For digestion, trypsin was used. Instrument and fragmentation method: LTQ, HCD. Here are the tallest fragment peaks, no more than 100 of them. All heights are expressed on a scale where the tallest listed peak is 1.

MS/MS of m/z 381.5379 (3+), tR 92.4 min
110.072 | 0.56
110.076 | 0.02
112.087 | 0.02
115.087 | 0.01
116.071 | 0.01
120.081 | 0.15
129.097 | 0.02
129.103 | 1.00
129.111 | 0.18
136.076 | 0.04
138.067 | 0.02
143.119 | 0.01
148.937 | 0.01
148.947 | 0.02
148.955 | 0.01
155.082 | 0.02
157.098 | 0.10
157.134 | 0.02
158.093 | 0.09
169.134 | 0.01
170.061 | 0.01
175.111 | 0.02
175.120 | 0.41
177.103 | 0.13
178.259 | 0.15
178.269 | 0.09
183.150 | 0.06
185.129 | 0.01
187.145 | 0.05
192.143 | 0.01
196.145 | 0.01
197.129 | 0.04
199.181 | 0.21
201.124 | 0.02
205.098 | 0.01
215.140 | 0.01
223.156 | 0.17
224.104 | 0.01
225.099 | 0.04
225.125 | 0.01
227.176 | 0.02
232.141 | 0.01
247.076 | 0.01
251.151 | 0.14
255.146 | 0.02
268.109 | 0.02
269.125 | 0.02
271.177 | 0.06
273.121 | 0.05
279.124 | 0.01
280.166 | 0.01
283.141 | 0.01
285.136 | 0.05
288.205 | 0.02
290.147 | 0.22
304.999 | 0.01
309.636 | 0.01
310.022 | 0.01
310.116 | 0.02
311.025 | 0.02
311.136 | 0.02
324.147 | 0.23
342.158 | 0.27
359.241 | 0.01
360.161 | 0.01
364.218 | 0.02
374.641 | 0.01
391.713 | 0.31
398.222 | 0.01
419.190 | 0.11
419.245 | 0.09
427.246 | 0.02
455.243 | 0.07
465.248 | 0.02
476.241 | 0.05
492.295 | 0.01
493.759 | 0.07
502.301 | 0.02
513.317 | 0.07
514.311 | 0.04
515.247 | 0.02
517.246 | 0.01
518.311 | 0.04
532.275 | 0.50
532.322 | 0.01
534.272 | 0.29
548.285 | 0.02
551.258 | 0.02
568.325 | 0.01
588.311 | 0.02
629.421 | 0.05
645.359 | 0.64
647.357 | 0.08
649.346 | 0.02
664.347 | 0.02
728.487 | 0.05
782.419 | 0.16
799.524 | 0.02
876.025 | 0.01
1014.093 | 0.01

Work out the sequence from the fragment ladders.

With m/z 381.5379 and charge 3+, the precursor has a neutral mass of 1141.592 Da.

Here is the y series, read from the C-terminus and starting from water plus a proton (19.018):
y1 175.120: +156.102 = R
y2 290.147: +115.027 = D
y3 419.190: +129.043 = E
y4 532.275: +113.085 = L/I
y5 645.359: +113.084 = L/I
y6 782.419: +137.060 = H
Intact peptide (MH+) less the final y ion: 360.18 = residues not identified by this step

Combined: <360.18>HLLEDR. These steps give only the mass of each gap. L = Leu or Ile.

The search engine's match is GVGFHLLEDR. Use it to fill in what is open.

GVGF weighs 360.180, for the gap of 360.18.
Total: 1141.588 Da calculated, 1141.592 Da from the precursor.

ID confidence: firm
Fragment ions:
110.072 Imm-H
112.087 Imm-R-NH3
120.081 Imm-F
129.103 a2
157.098 b2
158.093 y1-NH3
175.120 y1
177.103 int. GF-CO
199.181 int. LL-CO
205.098 int. GF
223.156 int. HL-CO
227.176 int. LL
251.151 int. HL
273.121 y2-NH3
285.136 int. FH
290.147 y2
342.158 int. GFH
391.713 y6 2+
398.222 int. FHL
419.190 y3
455.243 int. GFHL
465.248 y7 2+
493.759 y8 2+
515.247 y4-NH3
532.275 y4
645.359 y5
782.419 y6